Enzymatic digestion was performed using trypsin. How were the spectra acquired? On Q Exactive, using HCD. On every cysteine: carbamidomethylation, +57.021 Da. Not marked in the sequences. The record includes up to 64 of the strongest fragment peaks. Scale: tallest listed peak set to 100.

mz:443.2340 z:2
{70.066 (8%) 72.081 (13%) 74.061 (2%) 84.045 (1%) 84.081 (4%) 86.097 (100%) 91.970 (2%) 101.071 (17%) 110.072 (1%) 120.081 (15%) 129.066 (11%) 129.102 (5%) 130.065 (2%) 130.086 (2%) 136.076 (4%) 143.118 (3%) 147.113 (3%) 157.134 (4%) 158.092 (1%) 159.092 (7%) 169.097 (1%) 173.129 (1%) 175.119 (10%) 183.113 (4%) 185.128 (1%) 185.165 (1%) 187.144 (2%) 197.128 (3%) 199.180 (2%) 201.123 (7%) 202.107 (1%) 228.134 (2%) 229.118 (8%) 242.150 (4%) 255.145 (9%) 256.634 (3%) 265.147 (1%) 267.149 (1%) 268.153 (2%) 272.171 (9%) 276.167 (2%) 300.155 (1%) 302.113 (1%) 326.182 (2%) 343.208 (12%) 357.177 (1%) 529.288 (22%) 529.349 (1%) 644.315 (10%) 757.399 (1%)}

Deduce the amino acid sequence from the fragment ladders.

Precursor: m/z 443.2340; charge: 2+; neutral mass: 884.453 Da.

y ladder as read from the C-terminus, with water plus a proton (19.018) as the base:
y1 175.119: +156.101 = R
y2 272.171: +97.052 = P
y3 343.208: +71.037 = A
y4 529.288: +186.080 = W
y5 644.315: +115.027 = D
y6 757.399: +113.084 = L/I
Step from the final y ion to the whole peptide (MH+): 128.06 = a gap that could be Q, or A + G

The b series goes from the N-terminus, and its starting value is a proton (1.007):
b? 129.066: +128.059 = a gap that could be Q, or A + G
b? 242.150: +113.084 = L/I
b? 357.177: +115.027 = D

Combined: [128.059 Da]LDWAPR. These steps give only the mass of each gap. Any L could be I.

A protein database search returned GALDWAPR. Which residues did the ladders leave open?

128.059: GA, 128.059 by calculation
Whole peptide: calculated 884.450 Da, measured 884.453.

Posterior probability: 99%
Fragment assignments: Imm-L/I at 86.097, y4 at 529.288, a2 at 101.071, y3 at 343.208, b2 at 129.066, y5 at 644.315, y1 at 175.119, y2-NH3 at 255.145, y2 at 272.171, Imm-P at 70.066, LD internal at 229.118, Imm-W at 159.092, LD-CO internal at 201.123, AL-CO internal at 157.134, b3 at 242.150, y4-NH3 2+ at 256.634, y3-NH3 at 326.182, y6 at 757.399, DW internal at 302.113, AL internal at 185.128, y1-NH3 at 158.092, b4 at 357.177, y4 2+ at 265.147, AP internal at 169.097, ALD internal at 300.155